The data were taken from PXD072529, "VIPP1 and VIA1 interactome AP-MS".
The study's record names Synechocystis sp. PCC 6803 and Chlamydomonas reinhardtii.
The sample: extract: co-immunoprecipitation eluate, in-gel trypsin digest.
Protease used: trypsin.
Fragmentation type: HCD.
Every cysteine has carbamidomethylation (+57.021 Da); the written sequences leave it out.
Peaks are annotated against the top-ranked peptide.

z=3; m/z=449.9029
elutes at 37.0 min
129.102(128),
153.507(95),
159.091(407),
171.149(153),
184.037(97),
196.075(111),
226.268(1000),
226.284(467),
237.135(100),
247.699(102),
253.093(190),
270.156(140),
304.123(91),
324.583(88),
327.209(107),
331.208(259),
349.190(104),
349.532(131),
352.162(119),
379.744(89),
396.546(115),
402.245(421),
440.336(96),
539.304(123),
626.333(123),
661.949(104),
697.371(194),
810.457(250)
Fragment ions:
331.208,y3
402.245,y4
539.304,y5
270.156,y5(2+)
626.333,y6
697.371,y7
349.190,y7(2+)
810.457,y8
349.532,y10(3+)
352.162,internal DHV
159.091,Imm-W
Hits:
1. WDHVLASHAVGR	0.99
Molecular formula: C60H90N20O16
Calculated mass: 1346.6844 Da
Taxon: Chlamydomonas reinhardtii
Order taken from the database: W1-D2, H3-V4, V10-R12